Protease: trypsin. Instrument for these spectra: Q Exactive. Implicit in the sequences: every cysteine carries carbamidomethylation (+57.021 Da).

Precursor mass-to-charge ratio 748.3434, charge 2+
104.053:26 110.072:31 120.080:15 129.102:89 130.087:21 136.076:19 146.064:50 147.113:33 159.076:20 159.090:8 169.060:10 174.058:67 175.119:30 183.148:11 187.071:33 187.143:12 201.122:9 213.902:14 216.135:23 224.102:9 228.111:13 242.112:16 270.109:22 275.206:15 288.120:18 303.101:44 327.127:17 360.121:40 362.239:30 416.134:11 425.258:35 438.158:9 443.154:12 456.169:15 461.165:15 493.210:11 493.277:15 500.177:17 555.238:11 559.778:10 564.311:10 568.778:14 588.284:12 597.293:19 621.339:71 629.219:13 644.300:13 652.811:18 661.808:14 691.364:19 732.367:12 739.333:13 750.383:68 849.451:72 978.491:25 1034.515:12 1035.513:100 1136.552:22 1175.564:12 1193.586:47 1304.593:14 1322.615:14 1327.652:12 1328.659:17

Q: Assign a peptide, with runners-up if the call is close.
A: [Acetyl]-MEGTGEVEGAMSKK, probability 99%

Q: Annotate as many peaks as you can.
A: 147.113 is y1, 275.206 is y2, 362.239 is y3, 493.277 is y4, 564.311 is y5, 621.339 is y6, 750.383 is y7, 849.451 is y8, 978.491 is y9, 1035.513 is y10, 1136.552 is y11, 568.778 is y11^2, 1193.586 is y12, 597.293 is y12^2, 1322.615 is y13, 661.808 is y13^2, 174.058 is b1, 303.101 is b2, 360.121 is b3, 461.165 is b4, 129.102 is y1-18, 130.087 is y1-17, 732.367 is y7-18, 559.778 is y11-18^2, 1175.564 is y12-18, 588.284 is y12-18^2, 1304.593 is y13-18, 652.811 is y13-18^2, 443.154 is b4-18, 500.177 is b5-18, 629.219 is b6-18, 146.064 is a1, 739.333 is p-18^2, 159.076 is internal GT, 169.060 is internal EG-18, 187.071 is internal EG, 216.135 is internal SK, 270.109 is internal EGT-18, 288.120 is internal EGT, 104.053 is immonium M

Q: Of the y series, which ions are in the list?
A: y1, y2, y3, y4, y5, y6, y7, y8, y9, y10, y11, y12 and y13.

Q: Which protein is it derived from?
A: Aspartate--tRNA ligase, cytoplasmic (DPMN_074193, A0A9D3YEV3), residues 1 to 14.

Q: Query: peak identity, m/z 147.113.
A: The peak at m/z 147.113 belongs to y1, i.e. the last residue (K), charge 1+.